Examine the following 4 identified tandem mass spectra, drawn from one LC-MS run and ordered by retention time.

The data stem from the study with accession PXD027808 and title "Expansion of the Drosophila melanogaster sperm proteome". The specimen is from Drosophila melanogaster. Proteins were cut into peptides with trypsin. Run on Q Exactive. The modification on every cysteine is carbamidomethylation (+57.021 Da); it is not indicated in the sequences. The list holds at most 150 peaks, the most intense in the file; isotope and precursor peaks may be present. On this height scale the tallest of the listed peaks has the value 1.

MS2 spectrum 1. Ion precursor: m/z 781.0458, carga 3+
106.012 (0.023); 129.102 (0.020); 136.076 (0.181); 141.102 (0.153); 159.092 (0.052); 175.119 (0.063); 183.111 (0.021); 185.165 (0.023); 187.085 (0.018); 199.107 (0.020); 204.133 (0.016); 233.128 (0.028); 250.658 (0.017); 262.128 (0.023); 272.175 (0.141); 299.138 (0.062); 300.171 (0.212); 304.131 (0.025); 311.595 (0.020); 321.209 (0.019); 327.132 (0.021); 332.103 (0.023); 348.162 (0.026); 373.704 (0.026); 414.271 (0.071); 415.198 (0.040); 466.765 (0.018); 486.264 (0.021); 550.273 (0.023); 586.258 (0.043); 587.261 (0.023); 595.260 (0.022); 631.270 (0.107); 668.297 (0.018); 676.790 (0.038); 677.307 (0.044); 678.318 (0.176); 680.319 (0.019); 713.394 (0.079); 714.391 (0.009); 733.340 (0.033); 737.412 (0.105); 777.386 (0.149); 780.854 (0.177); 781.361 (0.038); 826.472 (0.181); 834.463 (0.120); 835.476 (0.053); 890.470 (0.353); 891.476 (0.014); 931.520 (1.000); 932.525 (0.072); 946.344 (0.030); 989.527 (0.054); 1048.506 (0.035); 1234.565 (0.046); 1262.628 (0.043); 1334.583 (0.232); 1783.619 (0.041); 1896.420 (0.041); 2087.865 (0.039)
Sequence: YPTLYHQSM[Oxidation]NTVLVQEM[Oxidation]VR
Assignment confidence: strong
Taxon: Drosophila melanogaster
Marked peaks:
- immonium Y, 136.076
- y1, 175.119
- a2, 233.128
- y8-H2O++, 486.264
- y4, 550.273
- b11-NH3++, 668.297
- b11++, 676.790
- y5, 678.318
- y6, 777.386
- y7-CH4SO, 826.472
- y7, 890.470
- y7 isotope, 891.476
- y8, 989.527
- b11-H2O, 1334.583
Probable second peptide in the scan: LWDTDPPPPEPLGK, charge 2, m/z 781.40; its peaks: y2 204.133, y4 414.271, b5 631.270, y7 737.412, y8 834.463, y9 931.520

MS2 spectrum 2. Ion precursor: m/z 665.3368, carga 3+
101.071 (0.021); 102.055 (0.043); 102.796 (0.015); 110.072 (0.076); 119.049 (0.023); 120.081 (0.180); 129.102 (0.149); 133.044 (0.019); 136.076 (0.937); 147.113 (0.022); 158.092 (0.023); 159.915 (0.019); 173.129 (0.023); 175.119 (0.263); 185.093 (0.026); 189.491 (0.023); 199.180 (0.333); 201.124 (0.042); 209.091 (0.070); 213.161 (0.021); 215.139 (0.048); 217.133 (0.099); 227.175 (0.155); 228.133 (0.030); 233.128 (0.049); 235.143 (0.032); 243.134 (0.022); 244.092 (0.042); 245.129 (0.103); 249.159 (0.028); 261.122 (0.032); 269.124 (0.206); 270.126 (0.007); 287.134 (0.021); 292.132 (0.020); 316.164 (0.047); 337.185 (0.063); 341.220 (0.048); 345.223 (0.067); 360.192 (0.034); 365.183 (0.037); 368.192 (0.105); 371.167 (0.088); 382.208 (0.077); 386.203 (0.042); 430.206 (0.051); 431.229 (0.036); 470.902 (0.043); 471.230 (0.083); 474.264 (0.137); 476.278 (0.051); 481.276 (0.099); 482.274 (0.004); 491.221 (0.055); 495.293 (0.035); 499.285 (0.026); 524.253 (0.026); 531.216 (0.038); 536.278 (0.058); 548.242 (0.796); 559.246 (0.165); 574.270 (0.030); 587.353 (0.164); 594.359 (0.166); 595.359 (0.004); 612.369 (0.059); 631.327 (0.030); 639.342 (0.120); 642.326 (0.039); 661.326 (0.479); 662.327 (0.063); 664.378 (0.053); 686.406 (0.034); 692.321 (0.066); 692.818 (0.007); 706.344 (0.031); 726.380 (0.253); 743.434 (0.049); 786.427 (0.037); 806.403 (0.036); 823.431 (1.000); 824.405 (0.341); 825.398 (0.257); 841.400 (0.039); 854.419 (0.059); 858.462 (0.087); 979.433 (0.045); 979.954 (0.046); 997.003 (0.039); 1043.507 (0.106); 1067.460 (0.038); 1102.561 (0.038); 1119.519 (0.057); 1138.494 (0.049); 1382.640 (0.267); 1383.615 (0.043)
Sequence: IINATVPFANEYLGNSDR
Assignment confidence: very strong
Taxon: Drosophila melanogaster
Marked peaks:
- immonium E, 102.055
- immonium F, 120.081
- immonium Y, 136.076
- y1-NH3, 158.092
- int TV-CO, 173.129
- y1, 175.119
- a2, 199.180
- int TV, 201.124
- int PF-CO, 217.133
- b2, 227.175
- int IN, 228.133
- int NE, 244.092
- int PF, 245.129
- int NAT-H2O, 269.124
- int NAT-H2O isotope, 270.126
- int NAT, 287.134
- int PFA, 316.164
- b3, 341.220
- int NATV, 386.203
- int PFAN, 430.206
- y4, 491.221
- b5-H2O, 495.293
- y5-NH3, 531.216
- y5, 548.242
- b6-H2O, 594.359
- b6-H2O isotope, 595.359
- b6, 612.369
- y6, 661.326
- y6 isotope, 662.327
- y7, 824.405
- y9, 1067.460
- y10, 1138.494
- y12, 1382.640

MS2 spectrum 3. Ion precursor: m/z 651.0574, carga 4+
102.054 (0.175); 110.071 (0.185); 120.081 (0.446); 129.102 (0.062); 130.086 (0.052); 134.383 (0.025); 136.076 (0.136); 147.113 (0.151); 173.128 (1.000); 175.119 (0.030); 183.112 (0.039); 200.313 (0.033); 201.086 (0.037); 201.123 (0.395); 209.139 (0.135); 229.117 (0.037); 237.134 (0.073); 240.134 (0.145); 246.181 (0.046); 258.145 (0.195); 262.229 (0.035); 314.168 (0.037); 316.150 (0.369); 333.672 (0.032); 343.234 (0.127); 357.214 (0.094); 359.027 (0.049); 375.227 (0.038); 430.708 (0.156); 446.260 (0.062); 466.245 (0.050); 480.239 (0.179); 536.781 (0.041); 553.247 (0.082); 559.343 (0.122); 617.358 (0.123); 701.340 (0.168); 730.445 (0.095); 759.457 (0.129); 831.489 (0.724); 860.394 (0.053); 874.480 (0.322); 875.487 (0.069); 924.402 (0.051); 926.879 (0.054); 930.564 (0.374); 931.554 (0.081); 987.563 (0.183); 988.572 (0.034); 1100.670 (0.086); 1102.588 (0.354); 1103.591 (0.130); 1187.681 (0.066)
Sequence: HVEPLM[Oxidation]HVIVDDFEEEIM[Oxidation]CVK
Assignment confidence: very strong
Taxon: Drosophila melanogaster
Marked peaks:
- immonium E, 102.054
- immonium H, 110.071
- immonium F, 120.081
- y1-H2O, 129.102
- y1-NH3, 130.086
- y1, 147.113
- a2, 209.139
- b2, 237.134
- y2, 246.181
- y5++, 333.672
- b7++, 430.708
- b8++, 480.239
- b9++, 536.781
- y4, 553.247
- b12++, 701.340
- b7, 860.394
- y7, 924.402
Probable second peptide in the scan: SLDLDSIIAEVK, charge 2, m/z 651.86; its peaks: b2 201.123, b3 316.150, y4 446.260, y5 559.343, y7 759.457

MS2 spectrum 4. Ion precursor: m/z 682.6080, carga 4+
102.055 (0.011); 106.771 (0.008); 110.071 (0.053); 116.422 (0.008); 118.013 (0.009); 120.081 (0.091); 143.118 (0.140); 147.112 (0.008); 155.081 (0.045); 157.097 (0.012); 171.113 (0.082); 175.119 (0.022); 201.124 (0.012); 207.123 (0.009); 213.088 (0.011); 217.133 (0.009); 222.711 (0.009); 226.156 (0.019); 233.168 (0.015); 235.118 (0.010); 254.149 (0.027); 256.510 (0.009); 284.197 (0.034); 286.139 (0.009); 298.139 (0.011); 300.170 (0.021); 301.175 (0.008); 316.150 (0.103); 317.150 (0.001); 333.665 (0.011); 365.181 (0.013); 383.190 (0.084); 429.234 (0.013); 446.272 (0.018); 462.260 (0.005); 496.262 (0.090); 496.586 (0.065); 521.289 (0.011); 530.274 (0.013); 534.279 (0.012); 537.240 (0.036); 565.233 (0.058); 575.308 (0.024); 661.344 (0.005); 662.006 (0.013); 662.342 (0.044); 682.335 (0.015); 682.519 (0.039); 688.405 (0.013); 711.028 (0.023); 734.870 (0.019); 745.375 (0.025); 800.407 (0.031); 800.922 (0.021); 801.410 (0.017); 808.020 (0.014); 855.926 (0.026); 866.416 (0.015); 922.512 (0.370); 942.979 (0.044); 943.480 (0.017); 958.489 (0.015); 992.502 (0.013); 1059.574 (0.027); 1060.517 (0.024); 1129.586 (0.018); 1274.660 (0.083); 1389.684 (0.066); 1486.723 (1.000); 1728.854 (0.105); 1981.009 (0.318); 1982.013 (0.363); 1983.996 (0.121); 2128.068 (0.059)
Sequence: GILSDLFPGVELPDSQHPHLEASLR
Assignment confidence: very strong
Taxon: Drosophila melanogaster
Marked peaks:
- immonium E, 102.055
- immonium H, 110.071
- immonium F, 120.081
- a2, 143.118
- int PG, 155.081
- int GV, 157.097
- b2, 171.113
- y1, 175.119
- int LS, 201.124
- int HP-CO, 207.123
- int PD, 213.088
- int HP, 235.118
- int PGV, 254.149
- b3, 284.197
- int GVE, 286.139
- int LSD-H2O, 298.139
- int LSD, 316.150
- int PGVE, 383.190
- int ILSD, 429.234
- y4, 446.272
- y9-H2O++, 521.289
- int PDSQH, 565.233
- y5, 575.308
- y18+++, 661.344
- y6, 688.405
- y13-H2O++, 734.870
- y14++, 800.407
- y15-H2O++, 855.926
- y8, 922.512
- y17++, 942.979
- y17++ isotope, 943.480
- y9, 1059.574
- y11, 1274.660
- y12, 1389.684
- y13, 1486.723
- y15, 1728.854